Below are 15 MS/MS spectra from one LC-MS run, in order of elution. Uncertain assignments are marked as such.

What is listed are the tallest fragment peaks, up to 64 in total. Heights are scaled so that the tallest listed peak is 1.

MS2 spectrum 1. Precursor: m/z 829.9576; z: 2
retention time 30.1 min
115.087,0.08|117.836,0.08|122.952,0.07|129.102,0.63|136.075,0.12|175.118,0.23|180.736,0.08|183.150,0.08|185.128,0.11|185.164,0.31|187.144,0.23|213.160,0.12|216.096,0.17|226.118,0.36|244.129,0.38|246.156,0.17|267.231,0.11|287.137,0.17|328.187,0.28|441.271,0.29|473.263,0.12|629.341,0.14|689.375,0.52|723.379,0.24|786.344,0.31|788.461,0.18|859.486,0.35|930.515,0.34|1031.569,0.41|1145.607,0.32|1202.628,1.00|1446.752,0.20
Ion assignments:
y1 175.118
y2 246.156
y6 689.375
y8 859.486
y9 930.515
y10 1031.569
y11 1145.607
y12 1202.628
y14^2 723.379
b2 213.160
b3 328.187
a2 185.164
int IA 185.128
int NT 216.096
int DK 244.129
int NTA 287.137
Best match: VLDKGNTAAVAQMIAR isolated at M+1
Reliability: 0.99
Molecular formula: C70H124N22O22S
Order not shown by the fragments: V1-L2, A9-V10, A11-I14

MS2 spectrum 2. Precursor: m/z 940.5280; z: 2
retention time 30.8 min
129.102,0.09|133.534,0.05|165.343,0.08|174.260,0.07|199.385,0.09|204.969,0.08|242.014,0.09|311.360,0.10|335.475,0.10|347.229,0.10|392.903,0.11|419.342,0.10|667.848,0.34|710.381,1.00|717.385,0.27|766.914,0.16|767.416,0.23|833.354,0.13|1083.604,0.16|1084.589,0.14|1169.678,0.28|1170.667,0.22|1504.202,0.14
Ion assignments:
y3 347.229
y10 1169.678
b6 710.381
b9 1083.604
b11^2 667.848
b12^2 717.385
b13^2 766.914
y1-H2O 129.102
b13^2+i 767.416
Best match: REVLPDPIYHNVVVTK isolated at M+1
Reliability: 0.90
Molecular formula: C86H139N23O24
Order not shown by the fragments: R1-D6, P7-Y9, H10-N11, V14-K16

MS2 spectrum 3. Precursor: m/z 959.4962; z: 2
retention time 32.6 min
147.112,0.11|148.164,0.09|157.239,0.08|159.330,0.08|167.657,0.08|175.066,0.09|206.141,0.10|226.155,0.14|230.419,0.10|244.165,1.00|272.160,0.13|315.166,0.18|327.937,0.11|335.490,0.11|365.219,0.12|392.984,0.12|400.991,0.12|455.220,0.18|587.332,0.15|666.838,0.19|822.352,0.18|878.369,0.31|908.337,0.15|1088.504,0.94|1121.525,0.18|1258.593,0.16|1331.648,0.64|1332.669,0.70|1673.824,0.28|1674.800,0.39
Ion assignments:
y1 147.112
y2 244.165
y8 822.352
y12 1121.525
y14 1331.648
b3 315.166
b18 1673.824
y2-H2O 226.155
b5-H2O 455.220
int LTG 272.160
Best match: NSLTGLPIGGGKGGSDFDPK isolated at M+1
Reliability: 0.90
Molecular formula: C83H133N23O29
Order not shown by the fragments: N1-L3, T4-L6, P7-I8, G9-K12, G13-D18

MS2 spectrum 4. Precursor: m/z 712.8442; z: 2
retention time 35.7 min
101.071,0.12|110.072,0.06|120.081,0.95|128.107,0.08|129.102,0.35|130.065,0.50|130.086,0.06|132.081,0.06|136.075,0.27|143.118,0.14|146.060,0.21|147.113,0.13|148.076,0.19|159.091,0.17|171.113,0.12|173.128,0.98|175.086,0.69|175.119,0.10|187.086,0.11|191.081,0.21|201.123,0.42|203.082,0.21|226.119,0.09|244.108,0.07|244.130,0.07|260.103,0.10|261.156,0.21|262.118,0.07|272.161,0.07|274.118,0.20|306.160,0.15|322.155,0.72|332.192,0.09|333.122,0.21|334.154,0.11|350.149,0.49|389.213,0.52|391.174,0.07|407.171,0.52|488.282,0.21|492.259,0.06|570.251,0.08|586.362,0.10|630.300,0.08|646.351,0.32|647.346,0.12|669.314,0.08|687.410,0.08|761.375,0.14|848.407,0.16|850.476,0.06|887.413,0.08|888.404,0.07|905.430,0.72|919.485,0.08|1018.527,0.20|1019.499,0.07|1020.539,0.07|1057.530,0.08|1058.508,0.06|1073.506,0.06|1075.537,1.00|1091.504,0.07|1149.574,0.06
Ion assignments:
y1 147.113
y2 261.156
y3 332.192
y4 389.213
y5 488.282
y7 646.351
y8 761.375
y9 848.407
y10 905.430
y12 1075.537
b2 350.149
b3 407.171
y1-H2O 129.102
y1-NH3 130.086
y2-NH3 244.130
y10-H2O 887.413
y10-NH3 888.404
y12-H2O 1057.530
y12-NH3 1058.508
y13-H2O^2 630.300
a2 322.155
int GL-CO 143.118
int GL 171.113
int TV-CO 173.128
int TV 201.123
int W(ox)G 260.103
imm F 120.081
imm W 159.091
Best match: FW(ox)GLGSDGTVGANK
Reliability: 0.75

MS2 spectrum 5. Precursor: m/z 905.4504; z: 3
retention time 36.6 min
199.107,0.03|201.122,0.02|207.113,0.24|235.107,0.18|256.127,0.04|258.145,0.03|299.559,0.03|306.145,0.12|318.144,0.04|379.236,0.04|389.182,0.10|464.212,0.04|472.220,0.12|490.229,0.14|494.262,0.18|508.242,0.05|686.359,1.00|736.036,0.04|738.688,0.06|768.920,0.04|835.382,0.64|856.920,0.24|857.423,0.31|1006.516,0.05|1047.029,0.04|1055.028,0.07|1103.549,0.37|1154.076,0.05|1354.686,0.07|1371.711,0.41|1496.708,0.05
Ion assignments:
y11 1371.711
y11^2 686.359
y14^2 856.920
y18^2 1055.028
y19^2 1103.549
y20^2 1154.076
b2 235.107
b3 306.145
b5 508.242
y11-NH3 1354.686
b4-H2O 389.182
b5-H2O 490.229
a2 207.113
int TP 199.107
int PPAL 379.236
int PPALD 494.262
y14^2+i 857.423
Best match: SFATTPPALDPEDPRNPALQEQYR isolated at M+1
Reliability: 0.90
Molecular formula: C119H181N33O40
Order not shown by the fragments: S1-F2, P7-D10, P11-D13, P14-R24

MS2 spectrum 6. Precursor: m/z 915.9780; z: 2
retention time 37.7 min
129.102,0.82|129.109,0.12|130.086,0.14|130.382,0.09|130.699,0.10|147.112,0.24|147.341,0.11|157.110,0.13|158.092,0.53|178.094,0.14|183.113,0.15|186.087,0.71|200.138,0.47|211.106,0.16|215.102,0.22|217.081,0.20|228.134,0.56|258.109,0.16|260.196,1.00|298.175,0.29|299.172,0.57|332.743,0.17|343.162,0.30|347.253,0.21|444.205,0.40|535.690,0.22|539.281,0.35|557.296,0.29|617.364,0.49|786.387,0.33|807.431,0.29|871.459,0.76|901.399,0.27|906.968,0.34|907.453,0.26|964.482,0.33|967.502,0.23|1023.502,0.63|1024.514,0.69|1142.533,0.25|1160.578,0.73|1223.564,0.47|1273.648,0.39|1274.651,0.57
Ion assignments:
y1 147.112
y2 260.196
y5 617.364
y9 1023.502
y10 1160.578
y11 1273.648
b2 228.134
b3 343.162
b4 444.205
b5 557.296
b7 807.431
y1-H2O 129.102
y1-NH3 130.086
b2-NH3 211.106
b5-H2O 539.281
a2 200.138
p-NH3^2 906.968
int DT 217.081
y9+i 1024.514
y11+i 1274.651
Best match: NLDTLLHGSFDKNDLK isolated at M+1
Reliability: 0.99
Molecular formula: C80H128N22O27
Order not shown by the fragments: N1-L2, G8-D11, K12-D14

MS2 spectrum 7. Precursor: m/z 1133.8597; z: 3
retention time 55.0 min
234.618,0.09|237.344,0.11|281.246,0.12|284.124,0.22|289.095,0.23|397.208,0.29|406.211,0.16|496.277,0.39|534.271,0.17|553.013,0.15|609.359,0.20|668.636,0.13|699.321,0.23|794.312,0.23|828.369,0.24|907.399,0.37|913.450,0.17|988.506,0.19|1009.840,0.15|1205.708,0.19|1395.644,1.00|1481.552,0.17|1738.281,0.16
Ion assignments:
y3 406.211
y4 534.271
y6 828.369
y11 1395.644
b7 794.312
b8 907.399
int PAD 284.124
int C(cam)Q 289.095
int DAIP 397.208
int PADIV 496.277
int PADIVI 609.359
Best match: GYC(cam)QVDAIPADIVITSN(deam)GGAPLDQNMYQC(cam)VK isolated at M+1
Reliability: 0.55

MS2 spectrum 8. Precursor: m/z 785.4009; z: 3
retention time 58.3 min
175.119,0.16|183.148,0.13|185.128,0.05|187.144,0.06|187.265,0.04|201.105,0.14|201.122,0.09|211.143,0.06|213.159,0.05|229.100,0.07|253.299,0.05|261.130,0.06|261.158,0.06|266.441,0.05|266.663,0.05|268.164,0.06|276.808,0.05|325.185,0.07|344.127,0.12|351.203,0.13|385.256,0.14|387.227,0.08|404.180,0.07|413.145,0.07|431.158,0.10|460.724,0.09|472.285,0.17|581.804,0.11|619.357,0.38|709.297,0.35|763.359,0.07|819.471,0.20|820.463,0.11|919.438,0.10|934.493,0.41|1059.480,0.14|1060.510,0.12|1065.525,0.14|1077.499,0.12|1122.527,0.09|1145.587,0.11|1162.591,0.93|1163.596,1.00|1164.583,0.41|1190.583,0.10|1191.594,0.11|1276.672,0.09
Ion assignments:
y1 175.119
y3 385.256
y4 472.285
y5 619.357
y7 819.471
y8 934.493
y9 1065.525
y10 1162.591
y10^2 581.804
b6 709.297
b8 919.438
b10 1077.499
b11 1190.583
b10-H2O 1059.480
int PI-CO 183.148
int MP-CO 201.105
int SI 201.122
int PI 211.143
int MP 229.100
int IF 261.158
int PIG 268.164
int PMD 344.127
int PMDS 431.158
y10+i 1163.596
b11+i 1191.594
Best match: NKYDGMPIGTLPMDSIFSPIR isolated at M+2
Reliability: 0.99
Molecular formula: C105H166N26O31S2
Order not shown by the fragments: N1-M6, P7-I8, G9-T10, S15-I16, P19-I20

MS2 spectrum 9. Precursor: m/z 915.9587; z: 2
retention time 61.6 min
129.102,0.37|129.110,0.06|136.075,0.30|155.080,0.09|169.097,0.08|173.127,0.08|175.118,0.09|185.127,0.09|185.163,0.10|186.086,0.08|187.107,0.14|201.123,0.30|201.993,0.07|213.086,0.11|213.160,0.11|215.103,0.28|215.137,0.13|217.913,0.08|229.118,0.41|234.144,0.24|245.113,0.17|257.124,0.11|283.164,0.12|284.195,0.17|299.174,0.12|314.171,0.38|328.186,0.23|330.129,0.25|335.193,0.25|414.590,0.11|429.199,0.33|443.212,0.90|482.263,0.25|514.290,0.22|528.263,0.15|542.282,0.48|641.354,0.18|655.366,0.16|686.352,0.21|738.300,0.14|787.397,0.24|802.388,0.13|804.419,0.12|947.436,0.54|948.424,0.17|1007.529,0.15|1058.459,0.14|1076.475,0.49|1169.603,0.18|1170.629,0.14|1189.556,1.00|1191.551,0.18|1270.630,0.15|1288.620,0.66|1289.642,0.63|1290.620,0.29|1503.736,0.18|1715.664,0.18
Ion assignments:
y2 234.144
y3 335.193
y4 482.263
y6 686.352
y7 787.397
y8 947.436
y9 1076.475
y10 1189.556
y11 1288.620
b2 229.118
b3 328.186
b4 443.212
b5 542.282
b6 641.354
y1-H2O 129.102
y9-H2O 1058.459
y11-H2O 1270.630
a2 201.123
a5 514.290
int VL-CO 185.163
int DV-CO 187.107
int VL 213.160
int DV 215.103
int VDV 314.171
int DVD 330.129
int DVDV 429.199
Best match: LDVDVVLEC(cam)TGFFTSK isolated at M+1
Reliability: 0.99
Molecular formula: C82H128N18O27S
Order not shown by the fragments: L1-D2, G11-F12, S15-K16

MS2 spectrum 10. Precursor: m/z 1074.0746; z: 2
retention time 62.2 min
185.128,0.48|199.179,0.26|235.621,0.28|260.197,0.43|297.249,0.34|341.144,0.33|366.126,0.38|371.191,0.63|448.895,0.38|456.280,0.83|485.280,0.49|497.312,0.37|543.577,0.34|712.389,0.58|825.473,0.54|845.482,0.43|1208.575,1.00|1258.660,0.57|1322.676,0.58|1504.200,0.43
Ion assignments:
y2 260.197
y8 845.482
y11 1208.575
b2 185.128
b4 371.191
b7 712.389
b8 825.473
Best match: LAEGIVELISEM(ox)ANDSVVIK isolated at M+1
Reliability: 0.90
Molecular formula: C93H160N22O33S
Order not shown by the fragments: L1-A2, E3-G4, I5-E7, S10-M12, A13-V18, I19-K20

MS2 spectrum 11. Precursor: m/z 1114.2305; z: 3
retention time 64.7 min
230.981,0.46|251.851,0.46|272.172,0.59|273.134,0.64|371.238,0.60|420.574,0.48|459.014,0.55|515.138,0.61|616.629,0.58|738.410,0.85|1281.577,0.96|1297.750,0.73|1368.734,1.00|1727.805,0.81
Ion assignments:
y2 272.172
y3 371.238
y12 1368.734
b14 1727.805
a2 273.134
Best match: NWIQNLETREDVNDMLAQNETIDLIVPR isolated at M+1
Reliability: 0.60

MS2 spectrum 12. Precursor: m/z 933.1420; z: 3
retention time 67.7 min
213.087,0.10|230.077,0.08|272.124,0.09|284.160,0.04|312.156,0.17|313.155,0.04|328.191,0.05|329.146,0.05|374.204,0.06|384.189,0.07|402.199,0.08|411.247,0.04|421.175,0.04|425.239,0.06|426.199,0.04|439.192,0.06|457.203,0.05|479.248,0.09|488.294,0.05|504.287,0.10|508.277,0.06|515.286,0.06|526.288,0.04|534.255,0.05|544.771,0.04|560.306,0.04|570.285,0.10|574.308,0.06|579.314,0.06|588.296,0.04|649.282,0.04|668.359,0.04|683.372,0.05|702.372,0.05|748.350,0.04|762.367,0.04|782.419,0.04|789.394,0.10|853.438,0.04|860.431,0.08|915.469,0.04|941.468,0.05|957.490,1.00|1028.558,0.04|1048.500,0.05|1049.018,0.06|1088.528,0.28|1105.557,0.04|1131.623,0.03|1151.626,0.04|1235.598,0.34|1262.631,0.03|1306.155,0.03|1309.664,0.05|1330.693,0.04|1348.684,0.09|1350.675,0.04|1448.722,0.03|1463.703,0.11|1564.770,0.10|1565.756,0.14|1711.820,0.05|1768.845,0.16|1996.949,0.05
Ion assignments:
y3 411.247
y4 574.308
y5 702.372
y6 789.394
y7 860.431
y8 957.490
y8^2 479.248
y9 1088.528
y9^2 544.771
y10 1235.598
y11 1348.684
y12 1463.703
y13 1564.770
y14 1711.820
y15 1768.845
y16^2 941.468
y17 1996.949
b7 588.296
b10 915.469
b11 1028.558
b15 1448.722
b4-H2O 313.155
b6-H2O 457.203
b7-H2O 570.285
b8-H2O 683.372
a7 560.306
int PASQ 384.189
Best match: SVSGSGLIVDIGFTDIFMPASQYHVR isolated at M+1
Reliability: 0.99
Molecular formula: C126H194N32O38S
Order not shown by the fragments: S1-L7, I8-V9, H24-R26

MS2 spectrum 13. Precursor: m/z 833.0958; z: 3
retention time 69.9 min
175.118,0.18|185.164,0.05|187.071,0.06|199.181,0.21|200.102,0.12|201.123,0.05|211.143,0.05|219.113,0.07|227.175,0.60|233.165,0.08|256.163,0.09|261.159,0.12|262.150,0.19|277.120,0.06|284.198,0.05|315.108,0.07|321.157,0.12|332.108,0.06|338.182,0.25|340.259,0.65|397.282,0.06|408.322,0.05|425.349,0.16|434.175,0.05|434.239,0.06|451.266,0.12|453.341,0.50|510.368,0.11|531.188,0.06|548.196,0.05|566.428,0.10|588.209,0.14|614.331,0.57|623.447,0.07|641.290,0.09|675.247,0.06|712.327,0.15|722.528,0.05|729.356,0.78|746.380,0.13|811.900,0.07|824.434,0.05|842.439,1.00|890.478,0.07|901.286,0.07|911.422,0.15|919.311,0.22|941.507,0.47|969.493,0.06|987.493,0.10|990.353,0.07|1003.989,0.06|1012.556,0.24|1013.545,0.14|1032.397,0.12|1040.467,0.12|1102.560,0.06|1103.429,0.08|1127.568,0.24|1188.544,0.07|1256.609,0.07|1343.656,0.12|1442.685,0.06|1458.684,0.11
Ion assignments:
y1 175.118
y2 338.182
y3 451.266
y4 614.331
y5 729.356
y6 842.439
y7 941.507
y8 1012.556
y9 1127.568
y10 1256.609
y11 1343.656
y12 1458.684
b2 227.175
b3 340.259
b4 453.341
b5 566.428
b6 623.447
y2-NH3 321.157
y3-NH3 434.239
y5-NH3 712.327
y6-H2O 824.434
a2 199.181
a4 425.349
int AD 187.071
int IIG 284.198
int DSE 332.108
int LIIG 397.282
int PC(cam)SAD 531.188
Best match: LLLIIGPC(cam)SADSEDAVLDYLYR isolated at M+1
Reliability: 0.99
Molecular formula: C112H178N26O36S
Order not shown by the fragments: P7-A10

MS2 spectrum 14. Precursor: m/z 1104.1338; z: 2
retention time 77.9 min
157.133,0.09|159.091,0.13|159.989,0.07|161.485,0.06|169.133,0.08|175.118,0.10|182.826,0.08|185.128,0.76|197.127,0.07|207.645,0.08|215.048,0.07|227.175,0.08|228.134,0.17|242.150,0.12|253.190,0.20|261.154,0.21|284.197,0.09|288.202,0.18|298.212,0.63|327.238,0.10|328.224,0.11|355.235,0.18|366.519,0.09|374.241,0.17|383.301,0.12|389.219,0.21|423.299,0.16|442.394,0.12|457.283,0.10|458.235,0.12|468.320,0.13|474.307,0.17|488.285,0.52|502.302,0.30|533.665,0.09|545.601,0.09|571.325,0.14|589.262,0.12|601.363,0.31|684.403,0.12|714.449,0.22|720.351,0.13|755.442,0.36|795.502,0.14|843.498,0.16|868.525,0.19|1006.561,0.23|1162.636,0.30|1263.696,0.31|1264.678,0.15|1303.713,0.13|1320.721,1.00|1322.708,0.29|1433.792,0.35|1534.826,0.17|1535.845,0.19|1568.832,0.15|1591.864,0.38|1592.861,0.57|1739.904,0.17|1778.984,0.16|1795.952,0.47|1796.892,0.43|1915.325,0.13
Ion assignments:
y2 261.154
y3 374.241
y4 488.285
y5 601.363
y6 714.449
y7 843.498
y8 1006.561
y10 1162.636
y11 1263.696
y12 1320.721
y13 1433.792
y14 1534.826
y15 1591.864
y17 1795.952
b2 185.128
b3 298.212
b5 468.320
y12-NH3 1303.713
b8-H2O 755.442
b9-H2O 868.525
a2 157.133
int LL 227.175
int IN 228.134
int LLG 284.197
int ALLG 355.235
y15+i 1592.861
Best match: IALLGFGTIGTGVYELINLNK isolated at M+1
Reliability: 0.99
Molecular formula: C103H168N24O29
Order not shown by the fragments: I1-A2, G12-V13, N20-K21

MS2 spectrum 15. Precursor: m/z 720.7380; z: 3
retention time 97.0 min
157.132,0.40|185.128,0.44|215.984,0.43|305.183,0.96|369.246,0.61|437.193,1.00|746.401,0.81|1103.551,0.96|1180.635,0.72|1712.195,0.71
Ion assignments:
y3 305.183
y7 746.401
y10 1103.551
b2 185.128
b4 369.246
a2 157.132
Best match: IAALIAVGFSLDEIVNDITGK isolated at M+1
Reliability: 0.90
Molecular formula: C98H163N23O31
Order not shown by the fragments: I1-A2, A3-L4, I5-L11, D12-I14, V15-I18, T19-K21

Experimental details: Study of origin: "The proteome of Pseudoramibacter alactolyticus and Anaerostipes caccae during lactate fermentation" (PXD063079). The study's record names Anaerostipes caccae and Pseudoramibacter alactolyticus. Sample conditions: material: cells; time: mid-exponential phase. Protease for the digest: trypsin. MS2 spectra: HCD, acquired on Q Exactive.